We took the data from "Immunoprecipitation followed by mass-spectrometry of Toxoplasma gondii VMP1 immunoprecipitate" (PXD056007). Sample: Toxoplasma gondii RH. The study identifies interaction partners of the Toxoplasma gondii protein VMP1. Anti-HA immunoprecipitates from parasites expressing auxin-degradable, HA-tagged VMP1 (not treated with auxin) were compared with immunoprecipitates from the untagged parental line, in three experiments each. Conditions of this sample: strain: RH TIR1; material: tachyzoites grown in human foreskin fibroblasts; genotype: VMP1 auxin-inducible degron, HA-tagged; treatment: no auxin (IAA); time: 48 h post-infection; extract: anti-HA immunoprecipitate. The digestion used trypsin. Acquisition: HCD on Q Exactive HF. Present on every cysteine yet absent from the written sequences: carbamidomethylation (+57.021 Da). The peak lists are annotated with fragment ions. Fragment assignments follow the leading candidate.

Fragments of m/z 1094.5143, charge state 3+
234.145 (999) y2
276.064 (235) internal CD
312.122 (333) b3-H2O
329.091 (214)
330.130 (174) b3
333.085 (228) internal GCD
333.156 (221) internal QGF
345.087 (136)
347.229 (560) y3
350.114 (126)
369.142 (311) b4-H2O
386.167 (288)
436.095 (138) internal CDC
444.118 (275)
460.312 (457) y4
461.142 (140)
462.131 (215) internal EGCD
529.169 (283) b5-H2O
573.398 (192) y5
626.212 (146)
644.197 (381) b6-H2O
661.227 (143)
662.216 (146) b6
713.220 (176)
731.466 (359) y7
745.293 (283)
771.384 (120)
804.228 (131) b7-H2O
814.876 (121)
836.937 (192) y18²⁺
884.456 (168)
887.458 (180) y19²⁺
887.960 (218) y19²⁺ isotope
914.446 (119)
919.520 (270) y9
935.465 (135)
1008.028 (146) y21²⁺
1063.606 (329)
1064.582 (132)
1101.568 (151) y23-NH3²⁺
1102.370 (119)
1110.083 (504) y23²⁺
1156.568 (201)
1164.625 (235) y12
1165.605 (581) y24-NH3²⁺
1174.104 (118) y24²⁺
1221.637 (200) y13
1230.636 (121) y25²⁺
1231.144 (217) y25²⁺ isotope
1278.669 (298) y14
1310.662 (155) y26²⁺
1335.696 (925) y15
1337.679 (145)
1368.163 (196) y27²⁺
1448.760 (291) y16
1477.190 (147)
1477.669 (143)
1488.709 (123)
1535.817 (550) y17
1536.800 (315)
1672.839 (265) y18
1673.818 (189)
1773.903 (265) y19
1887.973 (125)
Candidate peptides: {"EAEGCDCLQGFQITHSLGGGTGSGMGTLLISK": "99%"}
Modifications: only the fixed ones
Precursor mass error: +1.5 ppm
Explained intensity: 72%
Cleavages seen: 21 of 31
Protein: Tubulin beta chain (P10878)
Protein positions: 123-154
Protein's organism: Toxoplasma gondii
Observed mass: 3280.521 Da